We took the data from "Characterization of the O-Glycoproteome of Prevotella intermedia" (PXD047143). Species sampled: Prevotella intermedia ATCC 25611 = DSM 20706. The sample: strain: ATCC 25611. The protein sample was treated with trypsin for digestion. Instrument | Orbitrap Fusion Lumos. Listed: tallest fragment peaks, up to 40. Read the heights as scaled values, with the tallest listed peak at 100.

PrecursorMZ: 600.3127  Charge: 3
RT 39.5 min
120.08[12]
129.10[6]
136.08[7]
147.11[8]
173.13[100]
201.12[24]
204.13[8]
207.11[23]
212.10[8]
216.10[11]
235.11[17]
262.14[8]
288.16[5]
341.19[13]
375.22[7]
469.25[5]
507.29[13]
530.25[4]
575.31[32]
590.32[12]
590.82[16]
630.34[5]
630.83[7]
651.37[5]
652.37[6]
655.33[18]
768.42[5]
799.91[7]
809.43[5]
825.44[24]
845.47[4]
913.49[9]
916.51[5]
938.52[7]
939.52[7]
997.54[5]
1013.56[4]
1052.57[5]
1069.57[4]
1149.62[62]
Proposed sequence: SLSFSQPNLGIWQHGK [confident, 99%]
Modified residues: none
Mass error: +0.0 ppm
Intensity explained: 78%
Bonds covered: 12 of 15
Neutral mass: 1797.916 Da
Specificity: one end was not made by the enzyme
Fragment annotation: 173.13 is a(2); 1149.62 is y(10); 575.31 is y(10)++; 201.12 is b(2); 825.44 is y(7); 207.11 is SF-CO internal; 655.33 is y(5); 235.11 is SF internal; 341.19 is y(3); 120.08 is Imm-F; 216.10 is SQ internal; 147.11 is y(1); 204.13 is y(2); 212.10 is PN internal; 799.91 is y(14)++; 939.52 is y(8) iso1; 938.52 is y(8); 630.83 is y(11)-NH3++; 129.10 is y(1)-H2O; 1052.57 is y(9); 469.25 is y(4); 288.16 is b(3); 768.42 is y(6)